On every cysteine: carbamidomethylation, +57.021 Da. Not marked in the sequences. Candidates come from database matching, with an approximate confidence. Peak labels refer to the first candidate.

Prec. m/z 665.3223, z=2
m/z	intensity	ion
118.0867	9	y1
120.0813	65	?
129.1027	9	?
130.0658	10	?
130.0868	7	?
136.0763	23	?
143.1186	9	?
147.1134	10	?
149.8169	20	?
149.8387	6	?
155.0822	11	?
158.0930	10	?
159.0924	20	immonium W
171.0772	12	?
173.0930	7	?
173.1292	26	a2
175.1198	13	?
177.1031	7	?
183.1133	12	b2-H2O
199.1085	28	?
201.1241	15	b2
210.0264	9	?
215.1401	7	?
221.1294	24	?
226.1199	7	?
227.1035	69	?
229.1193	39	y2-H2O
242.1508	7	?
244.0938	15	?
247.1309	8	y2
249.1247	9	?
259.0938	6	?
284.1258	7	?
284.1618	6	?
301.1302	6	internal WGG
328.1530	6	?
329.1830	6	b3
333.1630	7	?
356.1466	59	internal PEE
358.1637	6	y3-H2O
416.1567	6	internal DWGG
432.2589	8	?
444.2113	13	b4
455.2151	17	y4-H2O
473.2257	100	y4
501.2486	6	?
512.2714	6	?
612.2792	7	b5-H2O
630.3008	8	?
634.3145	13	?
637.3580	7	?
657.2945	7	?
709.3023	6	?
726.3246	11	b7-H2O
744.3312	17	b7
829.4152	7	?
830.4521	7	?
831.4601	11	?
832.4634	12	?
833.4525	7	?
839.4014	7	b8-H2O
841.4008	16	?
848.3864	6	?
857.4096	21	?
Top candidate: SLQDWGGIPEEV - almost certain, 99%
Formula: C59H88N14O21; Precursor mass error: +3.9 ppm; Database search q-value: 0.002; Protein: Matrix metalloproteinase-28 (MMP28, Q9H239); Protein positions: 455-466

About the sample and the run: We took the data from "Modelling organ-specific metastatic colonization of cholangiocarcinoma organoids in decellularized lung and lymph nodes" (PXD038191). Biological source: Homo sapiens. Experimental condition: material: decellularized lung tissue. The peptides come from proteins digested with trypsin. The mass spectrometer used was Orbitrap Fusion Lumos, with HCD as the fragmentation method.